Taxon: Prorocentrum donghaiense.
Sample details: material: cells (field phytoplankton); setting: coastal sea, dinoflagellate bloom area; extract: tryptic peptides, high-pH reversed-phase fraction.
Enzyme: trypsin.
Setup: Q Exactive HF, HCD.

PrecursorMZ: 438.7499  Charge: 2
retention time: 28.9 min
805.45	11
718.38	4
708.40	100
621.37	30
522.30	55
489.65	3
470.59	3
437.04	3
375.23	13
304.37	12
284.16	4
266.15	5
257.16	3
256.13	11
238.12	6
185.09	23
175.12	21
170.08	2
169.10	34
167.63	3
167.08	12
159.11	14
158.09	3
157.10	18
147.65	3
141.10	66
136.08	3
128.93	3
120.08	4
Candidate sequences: {"APSVFTVR": "99%"}
Mods: none
Calculated monoisotopic mass: 875.4865 Da
Error: -1.4 ppm
Share of listed intensity explained: 89%
Annotated peaks: 175.12 y1 +R, 375.23 y3 +TV, 522.30 y4 +F, 621.37 y5 +V, 708.40 y6 +S, 805.45 y7 +P, 169.10 b2 +AP, 256.13 b3 +S, 158.09 y1-17, 257.16 y2-17, 238.12 b3-18, 141.10 a2, 157.10 int(PS-28), 167.08 int(PS-18), 185.09 int(PS), 266.15 int(PSV-18), 284.16 int(PSV), 120.08 imm F